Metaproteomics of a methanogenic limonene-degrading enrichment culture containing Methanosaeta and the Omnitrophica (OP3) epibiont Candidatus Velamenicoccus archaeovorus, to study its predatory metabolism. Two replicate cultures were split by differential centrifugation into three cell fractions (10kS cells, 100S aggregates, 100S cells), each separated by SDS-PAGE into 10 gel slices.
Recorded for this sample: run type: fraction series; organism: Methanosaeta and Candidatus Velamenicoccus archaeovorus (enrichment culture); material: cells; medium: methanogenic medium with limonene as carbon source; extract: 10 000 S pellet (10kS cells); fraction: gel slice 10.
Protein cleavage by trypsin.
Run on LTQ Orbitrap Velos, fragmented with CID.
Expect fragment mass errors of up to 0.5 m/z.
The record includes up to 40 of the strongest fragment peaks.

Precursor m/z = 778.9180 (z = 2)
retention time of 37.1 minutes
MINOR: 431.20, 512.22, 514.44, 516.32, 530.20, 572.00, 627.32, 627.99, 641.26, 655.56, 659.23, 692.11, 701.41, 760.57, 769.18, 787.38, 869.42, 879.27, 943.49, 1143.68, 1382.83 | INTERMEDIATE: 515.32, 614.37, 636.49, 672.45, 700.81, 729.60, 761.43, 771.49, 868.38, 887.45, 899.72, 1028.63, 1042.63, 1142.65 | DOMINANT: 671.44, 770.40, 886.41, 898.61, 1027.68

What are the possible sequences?
VGEEDEKVGVNIIR
Confidence: 0.99

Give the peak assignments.
b5-H2O at 512.22, y9(2+) at 514.44, y4 at 515.32, y4 iso1 at 516.32, b5 at 530.20, y10(2+) at 572.00, y5 at 614.37, y11(2+) at 636.49, b6-H2O at 641.26, b6 at 659.23, y6 at 671.44, y6 iso1 at 672.45, y12(2+) at 700.81, y13(2+) at 729.60, b7 at 787.38, b8-H2O at 868.38, b8 at 886.41, b8 iso1 at 887.45, y8 at 898.61, y8 iso1 at 899.72, b9 at 943.49, y9 at 1027.68, y9 iso1 at 1028.63, b10 at 1042.63, y10 at 1142.65, y10 iso1 at 1143.68

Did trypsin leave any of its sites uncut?
1, C-terminal to K7.

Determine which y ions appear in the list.
y4, y5, y6, y8, y9, y10, y11, y12 and y13.